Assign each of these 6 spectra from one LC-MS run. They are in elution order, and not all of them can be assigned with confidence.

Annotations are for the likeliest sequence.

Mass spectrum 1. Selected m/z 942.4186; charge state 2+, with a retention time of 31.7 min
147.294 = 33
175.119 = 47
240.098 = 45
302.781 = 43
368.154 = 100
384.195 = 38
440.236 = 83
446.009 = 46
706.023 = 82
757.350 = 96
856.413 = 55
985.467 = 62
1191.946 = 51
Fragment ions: y1 +R = 175.119 | y4 +GAH = 440.236 | y7 +STE = 757.350 | y8 +V = 856.413 | y9 +E = 985.467 | b2 +(pyro)-QQ = 240.098 | b3 +Q = 368.154
Match: (pyro)-QQQQQQM(ox)EVSTEGAHR - 0.90

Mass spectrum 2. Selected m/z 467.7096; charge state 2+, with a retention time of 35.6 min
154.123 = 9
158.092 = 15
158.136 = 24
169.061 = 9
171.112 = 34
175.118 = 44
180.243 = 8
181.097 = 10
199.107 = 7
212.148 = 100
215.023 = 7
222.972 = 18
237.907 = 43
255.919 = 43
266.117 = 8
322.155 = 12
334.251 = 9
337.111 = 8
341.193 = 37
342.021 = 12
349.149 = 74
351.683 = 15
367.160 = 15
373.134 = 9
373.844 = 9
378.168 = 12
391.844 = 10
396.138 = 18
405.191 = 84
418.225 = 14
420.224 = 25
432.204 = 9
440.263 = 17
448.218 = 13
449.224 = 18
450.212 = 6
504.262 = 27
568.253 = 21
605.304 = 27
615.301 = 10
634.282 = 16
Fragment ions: y1 +R = 175.118 | y2 +M(ox) = 322.155 | y4 +VM(ox) = 568.253 | b2 +(pyro)-QG = 169.061 | b3 +P = 266.117 | b4 +T = 367.160 | y1-NH3 = 158.092 | y3-CH4SO = 405.191 | y4-CH4SO = 504.262 | y5-CH4SO = 605.304 | b4-H2O = 349.149 | b5-H2O = 448.218
Match: (pyro)-QGPTVM(ox)M(ox)R - 0.60

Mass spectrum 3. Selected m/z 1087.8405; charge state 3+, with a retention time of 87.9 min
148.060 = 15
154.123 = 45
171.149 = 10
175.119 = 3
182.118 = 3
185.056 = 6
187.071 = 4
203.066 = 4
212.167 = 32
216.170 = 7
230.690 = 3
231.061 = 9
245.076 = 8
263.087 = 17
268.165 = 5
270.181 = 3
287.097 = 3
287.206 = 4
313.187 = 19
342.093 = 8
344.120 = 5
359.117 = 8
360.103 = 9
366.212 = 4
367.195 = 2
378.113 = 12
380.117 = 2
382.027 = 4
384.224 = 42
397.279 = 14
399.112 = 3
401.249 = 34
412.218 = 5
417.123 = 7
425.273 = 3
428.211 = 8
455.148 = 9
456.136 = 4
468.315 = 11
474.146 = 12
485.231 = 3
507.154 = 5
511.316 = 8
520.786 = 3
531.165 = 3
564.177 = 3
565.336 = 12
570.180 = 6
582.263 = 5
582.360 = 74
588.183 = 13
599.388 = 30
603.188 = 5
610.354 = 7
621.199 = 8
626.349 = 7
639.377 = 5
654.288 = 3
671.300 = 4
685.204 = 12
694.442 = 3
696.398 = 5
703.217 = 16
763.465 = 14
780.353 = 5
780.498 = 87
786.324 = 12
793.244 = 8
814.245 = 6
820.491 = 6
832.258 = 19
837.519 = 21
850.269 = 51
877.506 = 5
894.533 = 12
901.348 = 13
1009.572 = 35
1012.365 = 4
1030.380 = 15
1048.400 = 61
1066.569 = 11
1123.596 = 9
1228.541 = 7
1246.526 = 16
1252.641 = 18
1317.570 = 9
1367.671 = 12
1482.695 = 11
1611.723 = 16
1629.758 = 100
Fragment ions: no assignments
Match: unassigned

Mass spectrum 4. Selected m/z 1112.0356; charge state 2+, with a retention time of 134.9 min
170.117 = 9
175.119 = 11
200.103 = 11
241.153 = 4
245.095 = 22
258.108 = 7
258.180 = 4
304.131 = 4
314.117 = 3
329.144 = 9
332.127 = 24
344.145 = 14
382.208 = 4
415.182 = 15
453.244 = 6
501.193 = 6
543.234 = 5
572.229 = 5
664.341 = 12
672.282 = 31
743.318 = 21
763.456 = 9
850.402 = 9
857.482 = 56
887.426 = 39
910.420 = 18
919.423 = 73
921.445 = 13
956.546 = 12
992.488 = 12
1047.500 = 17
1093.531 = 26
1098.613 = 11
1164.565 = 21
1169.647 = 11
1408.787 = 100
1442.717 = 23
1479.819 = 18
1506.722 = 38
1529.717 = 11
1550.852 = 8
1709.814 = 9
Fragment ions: no assignments
Match: unidentified

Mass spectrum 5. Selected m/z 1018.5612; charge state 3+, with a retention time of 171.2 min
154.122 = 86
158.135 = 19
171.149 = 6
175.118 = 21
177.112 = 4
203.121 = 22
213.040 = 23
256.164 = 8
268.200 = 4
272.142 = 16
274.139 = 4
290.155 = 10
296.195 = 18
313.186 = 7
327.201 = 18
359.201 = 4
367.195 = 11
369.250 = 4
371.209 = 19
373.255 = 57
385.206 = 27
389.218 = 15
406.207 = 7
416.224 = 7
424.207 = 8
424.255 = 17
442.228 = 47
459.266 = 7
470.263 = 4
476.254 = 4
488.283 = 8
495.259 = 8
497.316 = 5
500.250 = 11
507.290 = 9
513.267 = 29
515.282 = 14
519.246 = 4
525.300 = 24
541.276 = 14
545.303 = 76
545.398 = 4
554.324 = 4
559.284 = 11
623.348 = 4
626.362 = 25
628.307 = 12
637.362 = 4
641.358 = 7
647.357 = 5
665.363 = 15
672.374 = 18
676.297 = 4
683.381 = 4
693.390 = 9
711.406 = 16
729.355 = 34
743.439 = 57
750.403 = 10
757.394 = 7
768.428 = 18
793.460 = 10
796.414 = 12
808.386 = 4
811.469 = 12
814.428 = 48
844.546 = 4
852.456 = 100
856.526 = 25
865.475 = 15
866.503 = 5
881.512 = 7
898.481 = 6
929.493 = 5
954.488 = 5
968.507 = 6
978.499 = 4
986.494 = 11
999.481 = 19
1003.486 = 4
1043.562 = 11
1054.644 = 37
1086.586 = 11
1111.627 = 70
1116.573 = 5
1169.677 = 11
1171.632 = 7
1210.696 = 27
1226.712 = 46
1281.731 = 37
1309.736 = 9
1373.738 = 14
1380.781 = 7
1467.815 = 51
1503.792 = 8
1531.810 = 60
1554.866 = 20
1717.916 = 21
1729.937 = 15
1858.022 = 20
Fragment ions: no assignments
Match: unidentified

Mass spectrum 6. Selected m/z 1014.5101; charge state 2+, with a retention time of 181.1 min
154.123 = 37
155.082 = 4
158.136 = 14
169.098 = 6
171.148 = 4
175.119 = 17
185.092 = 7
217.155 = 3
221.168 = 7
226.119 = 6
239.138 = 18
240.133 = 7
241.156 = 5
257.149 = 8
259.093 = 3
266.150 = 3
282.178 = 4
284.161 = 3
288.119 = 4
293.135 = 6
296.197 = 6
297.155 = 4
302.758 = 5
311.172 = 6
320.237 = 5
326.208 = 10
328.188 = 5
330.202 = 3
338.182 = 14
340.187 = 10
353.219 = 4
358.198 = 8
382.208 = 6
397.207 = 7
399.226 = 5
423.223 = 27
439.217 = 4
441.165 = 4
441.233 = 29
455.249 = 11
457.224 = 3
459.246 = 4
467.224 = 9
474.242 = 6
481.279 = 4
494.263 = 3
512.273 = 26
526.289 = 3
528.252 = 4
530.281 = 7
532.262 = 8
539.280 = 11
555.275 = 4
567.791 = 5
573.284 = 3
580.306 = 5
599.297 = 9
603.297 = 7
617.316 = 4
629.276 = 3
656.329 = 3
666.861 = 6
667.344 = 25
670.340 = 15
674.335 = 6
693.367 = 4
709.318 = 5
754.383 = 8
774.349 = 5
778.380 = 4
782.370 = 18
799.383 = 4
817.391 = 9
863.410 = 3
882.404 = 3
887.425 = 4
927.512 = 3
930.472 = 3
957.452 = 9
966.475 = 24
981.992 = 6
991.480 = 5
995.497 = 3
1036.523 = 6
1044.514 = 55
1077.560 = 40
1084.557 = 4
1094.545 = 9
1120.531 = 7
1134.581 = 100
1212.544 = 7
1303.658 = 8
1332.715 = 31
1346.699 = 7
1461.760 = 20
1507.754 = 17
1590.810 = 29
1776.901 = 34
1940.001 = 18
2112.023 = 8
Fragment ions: no assignments
Match: unidentified

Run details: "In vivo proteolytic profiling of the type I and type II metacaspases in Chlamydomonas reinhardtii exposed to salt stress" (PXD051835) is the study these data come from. Sample origin: Chlamydomonas reinhardtii. The study maps in vivo protease substrates of the two metacaspases (type I and type II) of the green alga Chlamydomonas reinhardtii under standard conditions and salt stress. Wild type and each metacaspase mutant were differentially labelled at protein N-termini, mixed 1:1, and N-terminal peptides enriched, giving four mixed samples (two mutants by two conditions). Proteolysis: trypsin. The measurements were made on Q Exactive HF.